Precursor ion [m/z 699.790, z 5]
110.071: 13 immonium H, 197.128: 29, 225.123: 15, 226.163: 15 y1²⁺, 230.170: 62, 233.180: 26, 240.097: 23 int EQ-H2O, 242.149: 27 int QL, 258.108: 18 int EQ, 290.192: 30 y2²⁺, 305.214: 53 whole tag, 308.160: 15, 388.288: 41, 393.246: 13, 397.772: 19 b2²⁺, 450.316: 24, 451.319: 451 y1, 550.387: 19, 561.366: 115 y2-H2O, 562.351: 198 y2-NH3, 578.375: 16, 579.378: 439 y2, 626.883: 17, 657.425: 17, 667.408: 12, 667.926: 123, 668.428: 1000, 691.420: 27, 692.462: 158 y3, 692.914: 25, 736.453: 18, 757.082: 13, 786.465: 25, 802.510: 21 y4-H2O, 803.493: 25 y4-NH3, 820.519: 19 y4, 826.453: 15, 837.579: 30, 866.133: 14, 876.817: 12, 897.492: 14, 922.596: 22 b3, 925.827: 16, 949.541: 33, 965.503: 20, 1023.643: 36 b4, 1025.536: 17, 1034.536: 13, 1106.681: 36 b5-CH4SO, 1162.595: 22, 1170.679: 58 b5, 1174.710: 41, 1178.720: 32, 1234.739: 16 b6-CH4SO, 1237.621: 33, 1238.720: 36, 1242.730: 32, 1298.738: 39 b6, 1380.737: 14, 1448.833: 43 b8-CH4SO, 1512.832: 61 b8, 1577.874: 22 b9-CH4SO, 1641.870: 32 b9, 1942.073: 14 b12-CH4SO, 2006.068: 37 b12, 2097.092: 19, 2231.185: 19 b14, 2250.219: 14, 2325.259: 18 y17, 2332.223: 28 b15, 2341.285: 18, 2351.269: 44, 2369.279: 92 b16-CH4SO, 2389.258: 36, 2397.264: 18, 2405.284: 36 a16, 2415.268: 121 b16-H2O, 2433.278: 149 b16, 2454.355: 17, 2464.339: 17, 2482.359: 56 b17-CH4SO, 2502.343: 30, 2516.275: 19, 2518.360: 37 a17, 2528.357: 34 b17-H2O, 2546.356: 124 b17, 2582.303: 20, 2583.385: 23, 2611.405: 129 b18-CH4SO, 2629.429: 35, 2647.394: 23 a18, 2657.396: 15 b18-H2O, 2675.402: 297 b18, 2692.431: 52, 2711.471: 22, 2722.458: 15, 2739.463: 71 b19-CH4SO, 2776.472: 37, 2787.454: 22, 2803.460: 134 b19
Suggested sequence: [+304.2071]-GK[+304.2071]QTM[+15.9949]QVDEHARPQTTLEQLQK[+304.2071]
ID confidence: very high
Not ruled out: none
Mods: a TMTpro tag on the N-terminus, a TMTpro tag on K2, oxidation on M5 and a TMTpro tag on K22; Intensity explained: 59%; Bonds covered: 16 of 21; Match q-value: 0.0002; From protein: 3-ketoacyl-CoA thiolase, mitochondrial (Acaa2, Q8BWT1); Organism: Mus musculus; Precursor neutral mass: 3493.914 Da; Stretches of unproven order: G1-K2, V7-D8, H10-R12, P13-Q14

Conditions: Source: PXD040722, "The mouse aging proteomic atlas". Sample origin: Mus musculus. The sample: strain: C57BL/6J; genotype: wild type; mixed in run: ages 6, 15, 24 and 30 months. The digest was prepared with trypsin. The peptides were measured on Orbitrap Fusion Lumos.